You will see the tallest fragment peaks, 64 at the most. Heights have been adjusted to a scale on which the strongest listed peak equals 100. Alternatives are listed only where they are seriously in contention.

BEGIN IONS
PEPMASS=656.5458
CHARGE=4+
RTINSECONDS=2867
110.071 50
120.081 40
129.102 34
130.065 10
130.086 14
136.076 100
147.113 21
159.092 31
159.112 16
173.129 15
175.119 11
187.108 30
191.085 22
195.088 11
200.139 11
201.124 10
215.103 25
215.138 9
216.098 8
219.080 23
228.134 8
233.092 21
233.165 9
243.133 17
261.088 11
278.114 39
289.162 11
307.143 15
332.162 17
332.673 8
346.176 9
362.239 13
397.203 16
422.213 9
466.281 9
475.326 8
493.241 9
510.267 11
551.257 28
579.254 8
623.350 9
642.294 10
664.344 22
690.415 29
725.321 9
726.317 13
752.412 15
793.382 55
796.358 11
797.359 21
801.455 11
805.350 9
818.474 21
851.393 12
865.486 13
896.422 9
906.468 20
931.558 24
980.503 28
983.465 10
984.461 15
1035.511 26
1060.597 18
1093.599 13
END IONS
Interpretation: YNLFSVSNHYGGLDGGHYTAYC(+57.02)K
Posterior probability: 60%
Precursor neutral mass: 2622.154 Da
Identified fragments: [(110.071, "imm H"), (120.081, "imm F"), (129.102, "y1-H2O"), (130.086, "y1-NH3"), (136.076, "imm Y"), (147.113, "y1"), (228.134, "int(GGL)"), (261.088, "b2-NH3"), (278.114, "b2"), (307.143, "y2"), (642.294, "y5"), (793.382, "b7-H2O"), (805.350, "y6")]

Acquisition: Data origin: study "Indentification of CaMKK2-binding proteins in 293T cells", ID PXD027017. The analysed material came from Homo sapiens. Recorded for this sample: strain: HEK293T; material: cells; genotype: Flag empty vector; treatment: pull-down control (Flag empty vector); extract: anti-Flag immunoprecipitate. The peptides result from digestion with trypsin. MS instrument: Q Exactive | fragmentation: HCD.